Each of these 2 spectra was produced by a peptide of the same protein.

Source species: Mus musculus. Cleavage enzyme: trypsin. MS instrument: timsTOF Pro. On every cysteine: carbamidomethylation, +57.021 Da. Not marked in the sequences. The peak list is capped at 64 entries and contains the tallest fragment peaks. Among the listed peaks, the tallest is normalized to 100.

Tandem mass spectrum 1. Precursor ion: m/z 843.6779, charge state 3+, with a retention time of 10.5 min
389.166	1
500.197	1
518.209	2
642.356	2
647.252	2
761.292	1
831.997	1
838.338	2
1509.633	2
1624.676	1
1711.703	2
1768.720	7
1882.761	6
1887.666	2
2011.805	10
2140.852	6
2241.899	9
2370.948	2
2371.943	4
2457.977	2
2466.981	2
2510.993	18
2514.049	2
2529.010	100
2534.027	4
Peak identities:
y5	642.356
y12	1509.633
y13 +D	1624.676
y14 +S	1711.703
y15 +G	1768.720
y16 +N	1882.761
y17 +E	2011.805
y18 +E	2140.852
y19 +T	2241.899
y20 +E	2370.948
y21 +S	2457.977
b4	389.166
b5 +E	518.209
b6 +E	647.252
b7 +N	761.292
b17	1887.666
b5-H2O	500.197
precursor	2529.010
y20 iso1	2371.943
Sequence: ASETEENGSDSFM[Oxidation]HSM[Oxidation]DPQLER, 99%

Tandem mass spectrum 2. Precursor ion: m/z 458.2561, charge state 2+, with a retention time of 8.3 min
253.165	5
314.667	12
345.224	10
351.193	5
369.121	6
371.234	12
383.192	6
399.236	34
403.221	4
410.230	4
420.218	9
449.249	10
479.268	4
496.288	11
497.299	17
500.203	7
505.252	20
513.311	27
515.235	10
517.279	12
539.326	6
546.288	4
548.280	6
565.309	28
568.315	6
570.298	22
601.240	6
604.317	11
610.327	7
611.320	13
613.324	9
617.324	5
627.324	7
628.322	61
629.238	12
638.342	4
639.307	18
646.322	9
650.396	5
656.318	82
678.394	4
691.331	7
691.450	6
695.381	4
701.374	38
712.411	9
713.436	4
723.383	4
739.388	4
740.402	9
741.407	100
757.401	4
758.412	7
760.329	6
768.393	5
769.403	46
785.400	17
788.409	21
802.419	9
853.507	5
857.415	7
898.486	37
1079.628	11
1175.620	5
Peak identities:
y4	517.279
y5 +E	646.322
y6 +R	802.419
b3 +IRE	399.236
b4 +P	496.288
b5 +C	656.318
b6 +L	769.403
y6-NH3	785.400
b2-NH3	253.165
a5	628.322
a6	741.407
precursor-H2O²⁺	449.249
Sequence: IREPCLK, 99%
Likely also present: RGLQDGLR/2 at m/z 457.76, with y3 345.224, b5 570.298, b6 627.324, b7 740.402, y7 758.412

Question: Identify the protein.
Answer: Dynamin-1 (Dnm1, P39053).

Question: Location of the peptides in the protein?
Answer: IREPCLK (420-426), ASETEENGSDSFMHSMDPQLER (636-657).

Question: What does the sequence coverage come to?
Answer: The peptides include 29 of the 867 residues of the protein (3%).